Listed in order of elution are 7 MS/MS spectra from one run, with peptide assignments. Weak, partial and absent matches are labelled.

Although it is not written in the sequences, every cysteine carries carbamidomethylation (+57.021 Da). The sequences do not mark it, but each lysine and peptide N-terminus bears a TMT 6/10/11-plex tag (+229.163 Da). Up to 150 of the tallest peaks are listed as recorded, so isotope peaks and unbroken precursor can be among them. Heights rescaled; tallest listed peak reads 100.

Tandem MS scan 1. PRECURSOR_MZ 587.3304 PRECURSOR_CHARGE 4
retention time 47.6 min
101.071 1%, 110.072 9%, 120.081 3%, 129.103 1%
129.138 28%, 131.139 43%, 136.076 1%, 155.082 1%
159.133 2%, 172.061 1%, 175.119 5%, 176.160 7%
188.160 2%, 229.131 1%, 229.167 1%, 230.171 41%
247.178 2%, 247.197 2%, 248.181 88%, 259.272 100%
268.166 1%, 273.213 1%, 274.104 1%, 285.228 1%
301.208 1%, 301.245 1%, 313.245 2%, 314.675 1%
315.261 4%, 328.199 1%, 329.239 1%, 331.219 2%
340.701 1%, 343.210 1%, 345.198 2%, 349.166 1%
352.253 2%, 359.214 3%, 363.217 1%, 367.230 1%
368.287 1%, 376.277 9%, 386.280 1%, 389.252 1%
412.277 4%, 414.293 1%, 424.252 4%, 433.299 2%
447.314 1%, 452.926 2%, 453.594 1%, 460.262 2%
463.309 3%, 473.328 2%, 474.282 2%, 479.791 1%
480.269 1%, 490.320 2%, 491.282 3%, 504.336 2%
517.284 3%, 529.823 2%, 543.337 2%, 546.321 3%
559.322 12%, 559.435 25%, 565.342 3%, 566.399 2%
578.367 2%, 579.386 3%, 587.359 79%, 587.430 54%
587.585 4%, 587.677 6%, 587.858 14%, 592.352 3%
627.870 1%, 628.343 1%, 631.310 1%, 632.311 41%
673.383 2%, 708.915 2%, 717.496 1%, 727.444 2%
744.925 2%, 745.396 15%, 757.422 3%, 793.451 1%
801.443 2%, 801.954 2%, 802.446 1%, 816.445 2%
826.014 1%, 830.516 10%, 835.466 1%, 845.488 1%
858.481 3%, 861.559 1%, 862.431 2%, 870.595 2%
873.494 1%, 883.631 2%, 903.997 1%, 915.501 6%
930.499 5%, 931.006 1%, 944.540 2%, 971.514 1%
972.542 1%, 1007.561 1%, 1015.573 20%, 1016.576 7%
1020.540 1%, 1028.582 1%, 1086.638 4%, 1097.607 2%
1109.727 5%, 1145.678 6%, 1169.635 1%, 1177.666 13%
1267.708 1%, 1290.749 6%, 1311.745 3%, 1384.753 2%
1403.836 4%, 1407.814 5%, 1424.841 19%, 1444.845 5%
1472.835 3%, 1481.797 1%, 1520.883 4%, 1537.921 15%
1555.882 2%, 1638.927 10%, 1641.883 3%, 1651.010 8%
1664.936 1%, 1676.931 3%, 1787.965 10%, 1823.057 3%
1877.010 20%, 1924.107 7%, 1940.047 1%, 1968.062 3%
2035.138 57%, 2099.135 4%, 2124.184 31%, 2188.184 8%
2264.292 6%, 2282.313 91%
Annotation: nothing assigned
Peptide call: unassigned

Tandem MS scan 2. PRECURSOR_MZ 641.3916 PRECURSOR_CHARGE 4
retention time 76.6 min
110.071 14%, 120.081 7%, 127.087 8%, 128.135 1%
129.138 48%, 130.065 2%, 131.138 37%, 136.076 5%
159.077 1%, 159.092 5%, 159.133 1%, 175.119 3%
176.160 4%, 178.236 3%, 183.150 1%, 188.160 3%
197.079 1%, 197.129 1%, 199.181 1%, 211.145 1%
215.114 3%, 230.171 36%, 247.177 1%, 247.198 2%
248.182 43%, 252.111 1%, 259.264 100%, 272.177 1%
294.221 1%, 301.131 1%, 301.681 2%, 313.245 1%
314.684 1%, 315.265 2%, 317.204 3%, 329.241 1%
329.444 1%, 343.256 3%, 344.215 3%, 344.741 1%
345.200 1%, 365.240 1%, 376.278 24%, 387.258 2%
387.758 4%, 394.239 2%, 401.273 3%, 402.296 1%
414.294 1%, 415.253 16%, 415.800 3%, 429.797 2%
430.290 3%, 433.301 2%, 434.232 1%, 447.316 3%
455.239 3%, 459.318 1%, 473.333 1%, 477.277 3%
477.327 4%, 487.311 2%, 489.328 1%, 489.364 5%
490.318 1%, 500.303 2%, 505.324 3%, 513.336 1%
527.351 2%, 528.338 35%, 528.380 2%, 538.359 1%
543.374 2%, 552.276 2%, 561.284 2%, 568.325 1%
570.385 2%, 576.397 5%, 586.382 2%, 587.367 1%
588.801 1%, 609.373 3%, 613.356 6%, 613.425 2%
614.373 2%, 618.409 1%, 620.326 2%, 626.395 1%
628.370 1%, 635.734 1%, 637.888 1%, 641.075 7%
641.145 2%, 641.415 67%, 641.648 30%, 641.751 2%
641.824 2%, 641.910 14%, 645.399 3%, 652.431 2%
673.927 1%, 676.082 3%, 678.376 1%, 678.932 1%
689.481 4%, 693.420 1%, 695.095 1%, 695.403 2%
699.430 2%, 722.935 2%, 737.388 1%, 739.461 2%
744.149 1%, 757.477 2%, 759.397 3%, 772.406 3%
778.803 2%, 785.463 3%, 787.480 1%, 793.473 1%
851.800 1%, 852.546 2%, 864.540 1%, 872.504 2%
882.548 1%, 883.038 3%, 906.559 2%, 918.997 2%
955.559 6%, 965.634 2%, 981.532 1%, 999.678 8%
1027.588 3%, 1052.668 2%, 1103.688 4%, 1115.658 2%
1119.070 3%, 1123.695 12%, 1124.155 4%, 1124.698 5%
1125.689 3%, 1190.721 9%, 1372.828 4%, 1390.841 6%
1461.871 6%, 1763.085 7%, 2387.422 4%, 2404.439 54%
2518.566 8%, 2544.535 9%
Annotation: 129.14 -> tag reporter; 131.14 -> tag reporter; 230.17 -> whole tag; 376.28 -> y1; 1190.72 -> b8; 1390.84 -> b10; 1461.87 -> b11; 387.76 -> y4^2; 1103.69 -> b7; 505.32 -> y2; 645.40 -> b9^2; 429.80 -> b4^2; 757.48 -> y4-NH3; 872.50 -> y5-NH3; 722.94 -> b11-NH3^2; 487.31 -> y2-H2O; 128.14 -> tag reporter; 618.41 -> y3; 344.74 -> b2^2; 294.22 -> b1^2
Peptide call: KTGLSTGSVTALVDRLEK (good)

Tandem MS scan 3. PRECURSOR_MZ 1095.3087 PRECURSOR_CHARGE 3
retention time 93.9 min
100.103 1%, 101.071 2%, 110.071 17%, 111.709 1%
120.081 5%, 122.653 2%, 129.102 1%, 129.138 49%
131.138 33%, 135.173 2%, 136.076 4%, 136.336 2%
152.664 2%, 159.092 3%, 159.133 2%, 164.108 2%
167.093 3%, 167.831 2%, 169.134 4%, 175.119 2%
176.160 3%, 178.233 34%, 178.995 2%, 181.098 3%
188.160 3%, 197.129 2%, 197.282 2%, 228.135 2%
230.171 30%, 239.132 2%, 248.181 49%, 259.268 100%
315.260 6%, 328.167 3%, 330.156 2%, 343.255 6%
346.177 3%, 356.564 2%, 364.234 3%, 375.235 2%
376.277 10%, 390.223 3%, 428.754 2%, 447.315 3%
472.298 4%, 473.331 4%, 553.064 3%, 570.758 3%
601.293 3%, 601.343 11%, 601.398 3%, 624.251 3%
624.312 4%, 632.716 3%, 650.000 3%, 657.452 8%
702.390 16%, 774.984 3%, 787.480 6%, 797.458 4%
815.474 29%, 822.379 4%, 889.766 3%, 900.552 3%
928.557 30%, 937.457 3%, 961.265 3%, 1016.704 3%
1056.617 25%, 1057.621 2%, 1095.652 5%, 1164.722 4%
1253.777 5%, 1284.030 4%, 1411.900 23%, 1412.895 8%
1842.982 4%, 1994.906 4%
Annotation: nothing assigned
Peptide call: not identified

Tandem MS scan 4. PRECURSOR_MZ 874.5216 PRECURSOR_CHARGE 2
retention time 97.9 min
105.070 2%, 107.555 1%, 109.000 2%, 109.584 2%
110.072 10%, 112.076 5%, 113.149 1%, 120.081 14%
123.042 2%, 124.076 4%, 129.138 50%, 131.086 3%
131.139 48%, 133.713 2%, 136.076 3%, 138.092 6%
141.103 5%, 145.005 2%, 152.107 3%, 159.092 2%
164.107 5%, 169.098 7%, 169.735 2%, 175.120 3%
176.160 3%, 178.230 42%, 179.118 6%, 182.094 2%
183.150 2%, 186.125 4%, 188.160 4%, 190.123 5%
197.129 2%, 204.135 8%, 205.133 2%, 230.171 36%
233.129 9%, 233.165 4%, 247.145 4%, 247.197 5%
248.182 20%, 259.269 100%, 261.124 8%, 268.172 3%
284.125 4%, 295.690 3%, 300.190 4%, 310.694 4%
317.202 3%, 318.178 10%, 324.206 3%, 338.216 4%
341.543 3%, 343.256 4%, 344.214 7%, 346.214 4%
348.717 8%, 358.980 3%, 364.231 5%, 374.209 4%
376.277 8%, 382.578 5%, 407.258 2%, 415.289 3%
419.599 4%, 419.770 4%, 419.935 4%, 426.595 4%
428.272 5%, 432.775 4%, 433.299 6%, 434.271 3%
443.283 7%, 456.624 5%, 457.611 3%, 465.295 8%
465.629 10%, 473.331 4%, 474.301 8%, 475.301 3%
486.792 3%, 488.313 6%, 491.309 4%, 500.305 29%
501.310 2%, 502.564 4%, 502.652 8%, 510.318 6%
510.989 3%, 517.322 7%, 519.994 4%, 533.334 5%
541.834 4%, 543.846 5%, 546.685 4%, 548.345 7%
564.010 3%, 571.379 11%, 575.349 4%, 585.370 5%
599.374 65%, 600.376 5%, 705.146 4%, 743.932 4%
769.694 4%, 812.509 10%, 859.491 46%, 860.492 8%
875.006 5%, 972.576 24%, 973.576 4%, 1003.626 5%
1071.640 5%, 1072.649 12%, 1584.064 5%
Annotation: nothing assigned
Peptide call: unidentified

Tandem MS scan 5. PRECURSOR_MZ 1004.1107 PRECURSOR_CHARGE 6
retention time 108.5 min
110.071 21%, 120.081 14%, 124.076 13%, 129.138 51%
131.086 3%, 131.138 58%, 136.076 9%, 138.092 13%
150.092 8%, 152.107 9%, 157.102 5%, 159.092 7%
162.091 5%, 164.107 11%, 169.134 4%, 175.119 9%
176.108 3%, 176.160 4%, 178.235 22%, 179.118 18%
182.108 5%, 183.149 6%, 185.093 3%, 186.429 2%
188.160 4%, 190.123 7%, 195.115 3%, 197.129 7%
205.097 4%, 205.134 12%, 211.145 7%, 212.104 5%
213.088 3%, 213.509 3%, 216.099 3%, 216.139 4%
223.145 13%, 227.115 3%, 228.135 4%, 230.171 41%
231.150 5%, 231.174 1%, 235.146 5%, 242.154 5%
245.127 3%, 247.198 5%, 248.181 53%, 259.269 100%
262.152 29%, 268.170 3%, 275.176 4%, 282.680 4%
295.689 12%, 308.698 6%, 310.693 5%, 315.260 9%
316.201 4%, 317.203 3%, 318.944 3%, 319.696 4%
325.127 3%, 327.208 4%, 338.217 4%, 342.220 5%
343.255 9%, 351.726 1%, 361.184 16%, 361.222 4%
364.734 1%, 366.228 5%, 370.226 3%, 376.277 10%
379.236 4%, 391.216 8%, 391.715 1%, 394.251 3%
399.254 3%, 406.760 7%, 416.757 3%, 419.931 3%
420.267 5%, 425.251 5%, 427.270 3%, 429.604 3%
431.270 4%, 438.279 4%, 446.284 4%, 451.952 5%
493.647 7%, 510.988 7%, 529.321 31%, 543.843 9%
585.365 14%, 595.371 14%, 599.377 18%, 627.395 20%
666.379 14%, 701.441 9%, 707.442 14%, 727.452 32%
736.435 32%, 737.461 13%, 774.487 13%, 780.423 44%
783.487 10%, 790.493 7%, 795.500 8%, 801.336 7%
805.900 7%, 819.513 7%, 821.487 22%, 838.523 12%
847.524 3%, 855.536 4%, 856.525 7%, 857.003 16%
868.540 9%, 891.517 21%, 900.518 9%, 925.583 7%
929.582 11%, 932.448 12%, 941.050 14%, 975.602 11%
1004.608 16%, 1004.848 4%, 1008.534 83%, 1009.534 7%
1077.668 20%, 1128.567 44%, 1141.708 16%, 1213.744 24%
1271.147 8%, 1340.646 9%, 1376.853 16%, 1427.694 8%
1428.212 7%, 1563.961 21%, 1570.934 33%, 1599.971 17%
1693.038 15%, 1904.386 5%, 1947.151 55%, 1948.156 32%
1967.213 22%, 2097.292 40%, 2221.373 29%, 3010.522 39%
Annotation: nothing assigned
Peptide call: not identified

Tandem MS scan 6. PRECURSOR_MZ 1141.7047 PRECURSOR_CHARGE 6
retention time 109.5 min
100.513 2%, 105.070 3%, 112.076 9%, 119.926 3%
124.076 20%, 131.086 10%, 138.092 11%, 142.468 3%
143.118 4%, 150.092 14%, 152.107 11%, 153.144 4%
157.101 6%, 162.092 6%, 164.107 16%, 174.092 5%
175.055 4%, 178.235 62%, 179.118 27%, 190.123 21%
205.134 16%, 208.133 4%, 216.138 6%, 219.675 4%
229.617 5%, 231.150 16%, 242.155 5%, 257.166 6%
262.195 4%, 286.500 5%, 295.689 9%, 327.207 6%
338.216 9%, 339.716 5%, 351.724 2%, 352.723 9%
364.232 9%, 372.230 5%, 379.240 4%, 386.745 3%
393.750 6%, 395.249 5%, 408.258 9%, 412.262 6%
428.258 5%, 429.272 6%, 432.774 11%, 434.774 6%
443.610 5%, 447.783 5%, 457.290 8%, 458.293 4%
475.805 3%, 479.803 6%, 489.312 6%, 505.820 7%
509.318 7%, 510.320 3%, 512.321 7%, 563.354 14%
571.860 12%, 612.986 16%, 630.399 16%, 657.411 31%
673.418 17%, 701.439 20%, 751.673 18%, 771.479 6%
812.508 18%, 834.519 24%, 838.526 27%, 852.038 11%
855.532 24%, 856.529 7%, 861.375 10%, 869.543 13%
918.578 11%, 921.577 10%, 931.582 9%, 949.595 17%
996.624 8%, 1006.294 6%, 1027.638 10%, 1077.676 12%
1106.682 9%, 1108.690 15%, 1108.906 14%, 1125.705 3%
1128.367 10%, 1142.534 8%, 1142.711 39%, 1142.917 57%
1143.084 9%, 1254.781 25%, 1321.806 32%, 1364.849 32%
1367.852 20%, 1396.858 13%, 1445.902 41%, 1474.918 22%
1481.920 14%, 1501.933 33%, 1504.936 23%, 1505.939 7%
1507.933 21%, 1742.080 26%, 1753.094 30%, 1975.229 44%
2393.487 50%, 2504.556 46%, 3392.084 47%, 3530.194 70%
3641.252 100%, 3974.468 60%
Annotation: nothing assigned
Peptide call: unidentified

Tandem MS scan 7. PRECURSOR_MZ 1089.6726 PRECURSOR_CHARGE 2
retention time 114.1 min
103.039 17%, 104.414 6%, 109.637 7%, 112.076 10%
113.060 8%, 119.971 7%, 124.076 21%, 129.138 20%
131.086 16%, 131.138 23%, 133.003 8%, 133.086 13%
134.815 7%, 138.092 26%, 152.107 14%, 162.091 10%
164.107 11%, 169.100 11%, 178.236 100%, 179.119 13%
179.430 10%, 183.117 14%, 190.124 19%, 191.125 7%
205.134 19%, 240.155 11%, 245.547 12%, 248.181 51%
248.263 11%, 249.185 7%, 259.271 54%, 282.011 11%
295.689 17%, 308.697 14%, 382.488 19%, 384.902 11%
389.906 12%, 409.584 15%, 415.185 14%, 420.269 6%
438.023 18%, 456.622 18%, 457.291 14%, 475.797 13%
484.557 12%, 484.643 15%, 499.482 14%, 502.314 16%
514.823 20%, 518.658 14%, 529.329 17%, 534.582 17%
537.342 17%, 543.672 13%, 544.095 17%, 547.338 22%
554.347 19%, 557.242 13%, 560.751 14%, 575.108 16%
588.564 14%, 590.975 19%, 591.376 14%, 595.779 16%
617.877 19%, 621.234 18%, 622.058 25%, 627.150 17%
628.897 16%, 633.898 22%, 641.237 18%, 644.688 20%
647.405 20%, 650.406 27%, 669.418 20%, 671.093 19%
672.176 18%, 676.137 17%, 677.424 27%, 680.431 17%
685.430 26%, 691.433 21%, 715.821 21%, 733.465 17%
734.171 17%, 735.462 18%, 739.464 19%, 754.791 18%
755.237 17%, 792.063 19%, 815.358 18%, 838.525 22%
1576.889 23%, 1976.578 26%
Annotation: nothing assigned
Peptide call: no reliable match

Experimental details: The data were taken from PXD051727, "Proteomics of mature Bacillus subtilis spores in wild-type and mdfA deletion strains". The sample originates from Bacillus subtilis PY79. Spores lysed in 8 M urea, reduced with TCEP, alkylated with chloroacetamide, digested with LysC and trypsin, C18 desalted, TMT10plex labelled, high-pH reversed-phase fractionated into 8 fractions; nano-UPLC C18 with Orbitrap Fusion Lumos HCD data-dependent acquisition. The sample: strain: PY79; material: mature spores; extract: high pH reversed-phase peptide fraction; fraction: 7. Proteolysis was carried out with trypsin.